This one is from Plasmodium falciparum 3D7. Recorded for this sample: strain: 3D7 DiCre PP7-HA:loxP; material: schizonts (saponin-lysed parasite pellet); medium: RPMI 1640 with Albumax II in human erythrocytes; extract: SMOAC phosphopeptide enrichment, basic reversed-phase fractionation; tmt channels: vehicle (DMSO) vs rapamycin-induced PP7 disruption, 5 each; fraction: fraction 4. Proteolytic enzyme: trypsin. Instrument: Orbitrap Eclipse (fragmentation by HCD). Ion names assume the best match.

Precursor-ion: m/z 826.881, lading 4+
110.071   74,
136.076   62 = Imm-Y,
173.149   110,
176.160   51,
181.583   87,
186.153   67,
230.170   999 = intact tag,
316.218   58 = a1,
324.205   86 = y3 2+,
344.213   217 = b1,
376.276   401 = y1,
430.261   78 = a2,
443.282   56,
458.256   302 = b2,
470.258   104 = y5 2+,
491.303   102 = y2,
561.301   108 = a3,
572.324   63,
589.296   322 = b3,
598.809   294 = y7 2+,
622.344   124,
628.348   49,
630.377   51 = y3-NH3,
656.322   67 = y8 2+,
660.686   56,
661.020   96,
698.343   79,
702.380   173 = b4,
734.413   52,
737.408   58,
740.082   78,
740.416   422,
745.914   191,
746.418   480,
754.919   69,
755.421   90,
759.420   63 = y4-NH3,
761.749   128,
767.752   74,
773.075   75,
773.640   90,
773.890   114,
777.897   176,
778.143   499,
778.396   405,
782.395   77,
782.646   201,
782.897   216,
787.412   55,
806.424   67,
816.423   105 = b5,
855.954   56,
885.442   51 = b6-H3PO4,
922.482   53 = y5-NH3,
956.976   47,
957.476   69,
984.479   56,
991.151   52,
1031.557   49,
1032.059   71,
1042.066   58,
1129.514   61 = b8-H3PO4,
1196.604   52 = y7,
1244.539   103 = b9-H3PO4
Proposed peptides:
1) (+229.16)-NNMINS(+79.97)EDDIK(+229.16)T(+79.97)DQEYERDK(+229.16) - high
Elemental formula: C123[13C]12H219N32[15N]3O54P2S
Intensity explained: 44%
Source protein: Erythrocyte membrane protein pfemp3 (PF3D7_1133200, Q8II32)
Measured neutral mass: 3303.495 Da